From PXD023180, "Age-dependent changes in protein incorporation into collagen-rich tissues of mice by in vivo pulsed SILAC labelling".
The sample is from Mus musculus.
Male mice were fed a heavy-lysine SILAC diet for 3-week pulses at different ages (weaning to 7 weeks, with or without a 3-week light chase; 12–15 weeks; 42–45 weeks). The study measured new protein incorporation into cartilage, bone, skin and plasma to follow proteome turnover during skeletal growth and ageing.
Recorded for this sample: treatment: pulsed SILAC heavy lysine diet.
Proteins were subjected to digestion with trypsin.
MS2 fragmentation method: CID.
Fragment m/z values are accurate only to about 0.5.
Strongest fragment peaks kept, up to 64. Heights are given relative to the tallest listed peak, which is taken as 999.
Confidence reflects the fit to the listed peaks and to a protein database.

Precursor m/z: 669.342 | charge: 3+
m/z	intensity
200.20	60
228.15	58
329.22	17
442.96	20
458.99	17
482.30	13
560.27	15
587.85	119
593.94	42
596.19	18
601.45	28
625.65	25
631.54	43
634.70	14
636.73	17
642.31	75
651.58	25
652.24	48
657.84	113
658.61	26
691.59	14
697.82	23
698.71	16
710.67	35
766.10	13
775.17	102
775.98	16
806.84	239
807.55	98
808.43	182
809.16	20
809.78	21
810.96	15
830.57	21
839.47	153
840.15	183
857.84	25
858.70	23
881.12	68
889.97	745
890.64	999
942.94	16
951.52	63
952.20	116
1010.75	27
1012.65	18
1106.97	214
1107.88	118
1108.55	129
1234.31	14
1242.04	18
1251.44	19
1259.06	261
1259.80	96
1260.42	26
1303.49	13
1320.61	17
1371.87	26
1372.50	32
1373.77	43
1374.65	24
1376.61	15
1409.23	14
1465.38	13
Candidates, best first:
* NLTEEM(+15.99)AGLDENIAKLTK 90%
PTMs: oxidation on M6 | Formula: C84H144N22O32S | Calculated monoisotopic mass: 2005.0038 Da | Matched intensity: 28% | Cleavages seen: 5 of 17
Identified fragments: y_16++ (889.97), y_15++ (839.47), y_16-H2O+++ (587.85), y_14++ (775.17), y_16-H2O++ (881.12), a_2 (200.20), b_2 (228.15), y_17+++ (631.54), y_16+++ (593.94), y_13++ (710.67), y_15-H2O++ (830.57)